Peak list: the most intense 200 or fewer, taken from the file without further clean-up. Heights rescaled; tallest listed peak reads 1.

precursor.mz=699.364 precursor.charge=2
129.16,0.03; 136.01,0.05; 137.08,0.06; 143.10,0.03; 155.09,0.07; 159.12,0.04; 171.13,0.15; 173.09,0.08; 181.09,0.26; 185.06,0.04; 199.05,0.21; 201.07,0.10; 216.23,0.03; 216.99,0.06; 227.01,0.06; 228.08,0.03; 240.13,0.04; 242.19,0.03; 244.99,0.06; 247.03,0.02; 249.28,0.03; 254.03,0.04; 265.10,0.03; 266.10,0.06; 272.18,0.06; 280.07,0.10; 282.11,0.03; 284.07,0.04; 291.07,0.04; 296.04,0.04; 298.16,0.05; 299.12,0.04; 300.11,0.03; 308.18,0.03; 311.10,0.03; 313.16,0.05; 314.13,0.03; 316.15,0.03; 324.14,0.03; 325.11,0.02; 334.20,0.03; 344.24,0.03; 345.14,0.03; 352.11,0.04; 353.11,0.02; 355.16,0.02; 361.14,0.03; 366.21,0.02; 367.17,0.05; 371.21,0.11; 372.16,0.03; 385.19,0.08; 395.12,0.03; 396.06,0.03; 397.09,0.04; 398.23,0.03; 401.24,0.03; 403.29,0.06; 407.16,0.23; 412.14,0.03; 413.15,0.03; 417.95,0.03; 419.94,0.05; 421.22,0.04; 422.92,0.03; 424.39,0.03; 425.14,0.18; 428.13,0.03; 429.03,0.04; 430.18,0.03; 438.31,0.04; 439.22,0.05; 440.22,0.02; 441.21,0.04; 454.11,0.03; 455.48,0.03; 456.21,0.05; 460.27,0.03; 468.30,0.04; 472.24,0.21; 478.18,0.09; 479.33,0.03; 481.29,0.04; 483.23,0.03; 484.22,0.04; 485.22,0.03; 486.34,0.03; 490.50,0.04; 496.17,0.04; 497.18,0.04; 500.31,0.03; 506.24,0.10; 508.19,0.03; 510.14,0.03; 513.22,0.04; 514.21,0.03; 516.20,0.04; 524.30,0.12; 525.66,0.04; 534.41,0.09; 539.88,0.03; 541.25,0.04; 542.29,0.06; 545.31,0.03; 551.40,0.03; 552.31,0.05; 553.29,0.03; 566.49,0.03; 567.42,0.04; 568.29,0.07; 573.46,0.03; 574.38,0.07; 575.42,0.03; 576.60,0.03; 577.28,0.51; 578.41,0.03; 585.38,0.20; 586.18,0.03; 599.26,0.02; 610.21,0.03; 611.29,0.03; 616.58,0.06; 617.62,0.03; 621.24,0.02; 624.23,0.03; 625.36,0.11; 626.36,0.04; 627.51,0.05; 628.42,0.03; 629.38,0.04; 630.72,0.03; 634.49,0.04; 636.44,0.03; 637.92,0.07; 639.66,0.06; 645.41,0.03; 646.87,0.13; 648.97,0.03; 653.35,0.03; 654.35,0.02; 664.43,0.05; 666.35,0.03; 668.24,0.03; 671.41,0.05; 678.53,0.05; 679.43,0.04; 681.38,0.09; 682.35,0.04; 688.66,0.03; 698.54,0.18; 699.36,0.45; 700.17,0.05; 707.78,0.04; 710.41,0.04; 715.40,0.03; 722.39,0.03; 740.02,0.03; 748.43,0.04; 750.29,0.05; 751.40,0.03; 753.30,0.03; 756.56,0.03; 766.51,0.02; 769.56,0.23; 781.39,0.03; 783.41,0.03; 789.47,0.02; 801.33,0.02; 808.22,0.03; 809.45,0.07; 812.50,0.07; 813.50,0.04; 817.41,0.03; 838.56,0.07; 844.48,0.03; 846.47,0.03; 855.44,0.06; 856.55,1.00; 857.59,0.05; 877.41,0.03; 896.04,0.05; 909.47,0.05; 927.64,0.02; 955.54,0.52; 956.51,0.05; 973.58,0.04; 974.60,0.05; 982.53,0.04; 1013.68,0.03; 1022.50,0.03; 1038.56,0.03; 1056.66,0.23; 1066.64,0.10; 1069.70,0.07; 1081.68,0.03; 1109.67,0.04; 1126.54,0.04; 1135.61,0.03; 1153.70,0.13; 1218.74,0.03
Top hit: EDPTVSALLTSEK(+8) [99%]
Modifications: a heavy SILAC label on K13
Molecular formula: C53[13C]6H100N12[15N]2O24
Annotation: 155.09: y1, 324.14: b3-H2O, 371.21: y3, 372.16: y3 13C, 385.19: y7++, 425.14: b4-H2O, 472.24: y4, 478.18: y9++, 524.30: b5-H2O, 542.29: b5, 577.28: y11++, 585.38: y5, 629.38: b6, 681.38: y6-NH3, 769.56: y7, 838.56: y8-H2O, 856.55: y8, 857.59: y8 13C, 955.54: y9, 956.51: y9 13C, 1056.66: y10, 1153.70: y11

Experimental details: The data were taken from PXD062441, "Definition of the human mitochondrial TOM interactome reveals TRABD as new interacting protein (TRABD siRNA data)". Source species: Homo sapiens. The protease used was trypsin. Acquired on Orbitrap Ascend with HCD. The fragment scans are low resolution (about ±0.5 m/z).